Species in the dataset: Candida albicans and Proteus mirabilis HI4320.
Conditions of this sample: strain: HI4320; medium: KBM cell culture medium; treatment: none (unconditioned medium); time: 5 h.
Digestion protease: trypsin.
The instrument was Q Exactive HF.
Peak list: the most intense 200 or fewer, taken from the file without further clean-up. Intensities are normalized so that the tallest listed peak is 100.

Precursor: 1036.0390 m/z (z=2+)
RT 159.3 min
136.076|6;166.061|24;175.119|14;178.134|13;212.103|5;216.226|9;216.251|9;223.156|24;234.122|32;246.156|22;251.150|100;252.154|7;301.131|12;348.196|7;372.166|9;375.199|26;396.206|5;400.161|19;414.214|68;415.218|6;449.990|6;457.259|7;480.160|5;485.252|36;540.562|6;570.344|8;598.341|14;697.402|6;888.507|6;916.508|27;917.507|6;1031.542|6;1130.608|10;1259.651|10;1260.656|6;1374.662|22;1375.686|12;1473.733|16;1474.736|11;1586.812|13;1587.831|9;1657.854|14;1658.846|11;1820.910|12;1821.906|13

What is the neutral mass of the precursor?
Applying (m/z − 1.00728) × 2 yields 2070.063 Da.

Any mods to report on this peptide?
No modifications to list.

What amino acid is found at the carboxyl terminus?
Arginine, R.

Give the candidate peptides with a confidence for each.
LHYALVDEVDSILIDEAR
Estimated confidence: 99%

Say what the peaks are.
mz,ion
136.076,imm Y
175.119,y1
223.156,a2
246.156,y2
251.150,b2
252.154,b2 13C
301.131,int(HY)
372.166,int(HYA)
375.199,y3
396.206,b3-H2O
414.214,b3
415.218,int(VDSI)
457.259,a4
485.252,b4
598.341,b5
697.402,b6
916.508,y8
917.507,y8 13C
1031.542,y9
1130.608,y10
1259.651,y11
1260.656,y11 13C
1374.662,y12
1473.733,y13
1474.736,y13 13C
1586.812,y14
1657.854,y15
1658.846,y15 13C
1820.910,y16
1821.906,y16 13C

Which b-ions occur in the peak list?
b2, b3, b4, b5 and b6.